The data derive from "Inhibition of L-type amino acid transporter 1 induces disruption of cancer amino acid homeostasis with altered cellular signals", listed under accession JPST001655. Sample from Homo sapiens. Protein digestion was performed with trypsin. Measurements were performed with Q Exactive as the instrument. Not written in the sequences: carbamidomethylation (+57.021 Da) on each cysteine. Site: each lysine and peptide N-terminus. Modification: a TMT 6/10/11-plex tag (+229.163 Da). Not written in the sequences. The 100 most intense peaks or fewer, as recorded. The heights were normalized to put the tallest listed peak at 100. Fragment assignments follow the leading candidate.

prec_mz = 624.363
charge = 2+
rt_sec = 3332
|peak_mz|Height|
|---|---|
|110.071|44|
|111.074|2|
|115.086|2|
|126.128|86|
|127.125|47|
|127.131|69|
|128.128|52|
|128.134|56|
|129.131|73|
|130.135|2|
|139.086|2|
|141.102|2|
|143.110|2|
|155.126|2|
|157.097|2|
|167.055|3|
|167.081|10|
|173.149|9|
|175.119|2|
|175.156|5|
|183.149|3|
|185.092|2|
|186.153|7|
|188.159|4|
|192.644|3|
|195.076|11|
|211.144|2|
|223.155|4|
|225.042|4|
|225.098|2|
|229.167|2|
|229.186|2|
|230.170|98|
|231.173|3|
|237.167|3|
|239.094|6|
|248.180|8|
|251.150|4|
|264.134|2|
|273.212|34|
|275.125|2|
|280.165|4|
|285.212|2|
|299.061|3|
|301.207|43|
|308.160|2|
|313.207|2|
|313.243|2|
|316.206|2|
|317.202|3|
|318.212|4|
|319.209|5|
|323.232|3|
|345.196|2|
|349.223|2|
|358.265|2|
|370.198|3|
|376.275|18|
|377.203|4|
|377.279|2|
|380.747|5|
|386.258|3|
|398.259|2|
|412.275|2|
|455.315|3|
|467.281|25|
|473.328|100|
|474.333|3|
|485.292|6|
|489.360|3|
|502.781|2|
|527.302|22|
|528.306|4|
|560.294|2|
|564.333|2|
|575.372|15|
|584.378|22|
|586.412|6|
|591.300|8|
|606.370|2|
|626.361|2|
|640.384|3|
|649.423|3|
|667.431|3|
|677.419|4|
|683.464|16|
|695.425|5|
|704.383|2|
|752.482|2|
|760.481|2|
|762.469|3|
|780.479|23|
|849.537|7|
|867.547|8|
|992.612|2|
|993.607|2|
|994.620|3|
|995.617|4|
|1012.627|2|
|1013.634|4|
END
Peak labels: 376.275 (y1 +K), 473.328 (y2 +P), 586.412 (y3 +L), 683.464 (y4 +P), 301.207 (b1 +A), 398.259 (b2 +P), 358.265 (y1-H2O), 455.315 (y2-H2O), 752.482 (y5-H3PO4), 849.537 (y6-H3PO4), 467.281 (b3-H3PO4), 564.333 (b4-H3PO4), 677.419 (b5-H3PO4), 273.212 (a1), 575.372 (precursor-H3PO4++), 230.170 (intact tag), 126.128 (tag reporter), 127.125 (tag reporter), 127.131 (tag reporter), 128.128 (tag reporter), 128.134 (tag reporter), 129.131 (tag reporter), 130.135 (tag reporter), 231.173 (intact tag 13C), 377.279 (y1 13C), 474.333 (y2 13C)
Sequence: APS[+79.9663]PLPK
Conf.: 99%
Modifications: phosphorylation on S3
Elemental formula: C49[13C]8H97N10[15N]2O16P
Intensity explained: 69%
Backbone bonds with an ion: 6 of 6
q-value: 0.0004
Protein match: Ubiquitin-associated domain-containing protein 1 (UBAC1, Q9BSL1)
Protein positions: 96-102
Species: Homo sapiens
Neutral mass: 1246.711 Da
Residues the ladder does not order: none